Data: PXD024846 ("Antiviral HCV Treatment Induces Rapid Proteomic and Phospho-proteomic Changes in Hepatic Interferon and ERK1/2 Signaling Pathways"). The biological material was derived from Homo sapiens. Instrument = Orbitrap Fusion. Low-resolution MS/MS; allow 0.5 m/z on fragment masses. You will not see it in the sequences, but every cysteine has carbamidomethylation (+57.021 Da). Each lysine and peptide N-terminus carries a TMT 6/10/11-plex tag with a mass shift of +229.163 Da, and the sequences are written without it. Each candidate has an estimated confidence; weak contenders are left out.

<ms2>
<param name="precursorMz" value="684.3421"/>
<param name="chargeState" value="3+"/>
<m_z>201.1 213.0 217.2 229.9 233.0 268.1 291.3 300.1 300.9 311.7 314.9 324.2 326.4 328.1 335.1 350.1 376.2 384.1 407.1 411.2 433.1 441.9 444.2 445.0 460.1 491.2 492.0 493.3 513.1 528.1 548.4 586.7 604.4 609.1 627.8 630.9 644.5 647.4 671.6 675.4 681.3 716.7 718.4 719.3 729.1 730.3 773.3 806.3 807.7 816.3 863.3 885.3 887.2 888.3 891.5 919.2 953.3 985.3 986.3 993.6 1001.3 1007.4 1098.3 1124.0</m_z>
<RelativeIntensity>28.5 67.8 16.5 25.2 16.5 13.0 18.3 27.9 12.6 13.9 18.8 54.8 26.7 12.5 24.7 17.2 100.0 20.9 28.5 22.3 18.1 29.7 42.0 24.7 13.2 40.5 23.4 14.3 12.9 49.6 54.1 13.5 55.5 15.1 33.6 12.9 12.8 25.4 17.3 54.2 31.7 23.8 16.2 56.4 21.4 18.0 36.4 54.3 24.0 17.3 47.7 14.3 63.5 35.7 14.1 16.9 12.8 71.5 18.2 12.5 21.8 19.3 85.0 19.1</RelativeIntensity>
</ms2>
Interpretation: T[Phospho]NTFPDLFSDLDK [possible, 50%]; TNT[Phospho]FPDLFSDLDK [possible, 45%]
Source protein: ATP-binding cassette sub-family A member 6 (ABCA6, Q8N139)
Interpreted peaks under the best match: y1 at 376.2, b1 at 411.2, b6-H3PO4^2 at 444.2, y2 at 491.2, b6^2 at 493.3, b3-H3PO4 at 528.1, y3 at 604.4, b3-NH3 at 609.1, b10-H3PO4^2 or b4-H3PO4 at 675.4, y4 at 719.3, b4 at 773.3, y5 at 806.3, y6 at 953.3, b6 at 985.3, b6 isotope at 986.3, b7 at 1098.3